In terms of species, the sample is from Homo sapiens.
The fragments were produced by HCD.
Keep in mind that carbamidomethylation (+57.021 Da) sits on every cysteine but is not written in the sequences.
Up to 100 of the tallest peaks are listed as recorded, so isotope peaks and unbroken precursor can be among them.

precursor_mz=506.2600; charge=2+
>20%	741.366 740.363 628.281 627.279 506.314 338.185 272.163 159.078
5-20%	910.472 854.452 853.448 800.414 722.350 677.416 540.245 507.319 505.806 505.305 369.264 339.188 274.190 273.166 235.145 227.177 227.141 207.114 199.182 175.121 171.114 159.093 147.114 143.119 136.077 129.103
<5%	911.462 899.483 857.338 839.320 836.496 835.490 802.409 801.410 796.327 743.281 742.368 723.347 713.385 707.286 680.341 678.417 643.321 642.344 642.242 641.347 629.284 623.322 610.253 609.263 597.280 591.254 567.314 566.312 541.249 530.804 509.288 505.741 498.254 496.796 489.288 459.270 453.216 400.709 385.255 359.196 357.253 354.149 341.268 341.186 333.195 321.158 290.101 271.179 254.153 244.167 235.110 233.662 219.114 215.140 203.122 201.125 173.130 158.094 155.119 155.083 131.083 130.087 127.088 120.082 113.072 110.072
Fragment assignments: 175.121 (y1), 338.185 (y2), 453.216 (y3), 540.245 (y4), 627.279 (y5), 740.363 (y6), 853.448 (y7), 910.472 (y8), 159.078 (b2), 272.163 (b3), 158.094 (y1-NH3), 321.158 (y2-NH3), 609.263 (y5-H2O), 610.253 (y5-NH3), 722.350 (y6-H2O), 254.153 (b3-H2O), 131.083 (a2), 244.167 (a3), 143.119 (internal GL-CO), 171.114 (internal GL), 173.130 (internal LS-CO), 199.182 (internal LL-CO), 201.125 (internal LS), 227.177 (internal LL), 290.101 (internal SSD), 136.077 (imm Y), 273.166 (b3 M+1), 339.188 (y2 M+1), 541.249 (y4 M+1), 628.281 (y5 M+1), 629.284 (y5 M+2), 723.347 (y6-H2O M+1), 741.366 (y6 M+1), 742.368 (y6 M+2), 854.452 (y7 M+1)
Peptide call: TGLLSSDYR, 90%
Modifications: none
Formula: C43H70N12O16
Error: +2.1 ppm
Cleavages seen: 8 of 8
Measured neutral mass: 1010.505 Da
Stretches of unproven order: none